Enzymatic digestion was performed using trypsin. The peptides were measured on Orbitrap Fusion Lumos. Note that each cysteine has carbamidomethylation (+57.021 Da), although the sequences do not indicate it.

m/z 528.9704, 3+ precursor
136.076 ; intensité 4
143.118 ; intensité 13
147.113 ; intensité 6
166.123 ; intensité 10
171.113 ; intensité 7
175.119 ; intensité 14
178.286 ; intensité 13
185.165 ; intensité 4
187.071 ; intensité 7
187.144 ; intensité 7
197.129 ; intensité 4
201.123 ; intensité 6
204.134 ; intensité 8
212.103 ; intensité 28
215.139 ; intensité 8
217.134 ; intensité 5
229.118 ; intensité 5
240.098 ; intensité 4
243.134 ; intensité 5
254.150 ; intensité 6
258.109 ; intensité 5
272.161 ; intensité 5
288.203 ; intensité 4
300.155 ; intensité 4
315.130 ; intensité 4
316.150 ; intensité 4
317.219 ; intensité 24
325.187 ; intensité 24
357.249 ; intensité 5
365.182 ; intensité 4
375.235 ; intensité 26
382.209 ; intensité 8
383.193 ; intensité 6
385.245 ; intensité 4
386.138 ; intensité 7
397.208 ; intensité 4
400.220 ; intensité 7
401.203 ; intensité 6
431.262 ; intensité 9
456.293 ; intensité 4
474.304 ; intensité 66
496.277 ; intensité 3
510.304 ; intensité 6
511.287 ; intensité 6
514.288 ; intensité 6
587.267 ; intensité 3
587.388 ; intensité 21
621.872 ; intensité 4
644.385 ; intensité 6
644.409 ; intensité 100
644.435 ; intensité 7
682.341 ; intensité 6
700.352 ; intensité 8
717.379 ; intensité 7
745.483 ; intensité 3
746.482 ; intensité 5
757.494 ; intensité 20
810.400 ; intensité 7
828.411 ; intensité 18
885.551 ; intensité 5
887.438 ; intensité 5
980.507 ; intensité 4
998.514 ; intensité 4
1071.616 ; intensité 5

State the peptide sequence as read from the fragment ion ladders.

The precursor has m/z 528.9704 and charge 3+, which gives a neutral mass of 1583.889 Da.

From a start of water plus a proton (19.018), the y ions read from the C-terminal end:
y1 175.119: +156.101 = R
y2 288.203: +113.084 = L/I
y3 375.235: +87.032 = S
y4 474.304: +99.069 = V
y5 587.388: +113.084 = L/I
y6 644.409: +57.021 = G
y7 757.494: +113.085 = L/I
y8 885.551: +128.057 = Q
y? 1071.616: +186.065 = a mass that would fit W, or A + D, or E + G
How far from the last y ion to MH+? 513.28 = an unresolved gap

b ladder from the N-terminus, baseline proton = 1.007:
b2 215.139: +214.132 = a mass that would fit L/I + T
b3 272.161: +57.022 = G
b4 385.245: +113.084 = L/I
b5 514.288: +129.043 = E
b? 700.352: +186.064 = a mass that would fit W, or A + D, or E + G
b? 828.411: +128.059 = Q
b? 998.514: +170.103 = a mass that would fit A + V, or G + L/I

These singly charged ions give only part of the sequence: (214.132 Da)GLE(186.064 Da)QLGLVSLR. I and L are not distinguished.

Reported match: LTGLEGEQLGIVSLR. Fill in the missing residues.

214.132 Da is LT, whose residues add up to 214.132.
186.064 Da is GE, whose residues add up to 186.064.
The peptide's calculated mass is 1583.888 Da.

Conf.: 0.99
Marked peaks:
y1 175.12
y2 288.20
y3 375.24
y4 474.30
y5 587.39
y6 644.41
y7 757.49
y8 885.55
y10 1071.62
b2 215.14
b3 272.16
b4 385.25
b5 514.29
b7 700.35
b8 828.41
b10 998.51
y4-H2O 456.29
b2-H2O 197.13
b3-H2O 254.15
b5-H2O 496.28
b7-H2O 682.34
b8-H2O 810.40
b10-H2O 980.51
a2 187.14
a4 357.25
internal GL-CO 143.12
internal GL 171.11
internal EG 187.07
internal SL 201.12
internal EQ-H2O 240.10
internal LE 243.13
internal EQ 258.11
internal GLE 300.16
internal GEQ 315.13
internal TGLE 401.20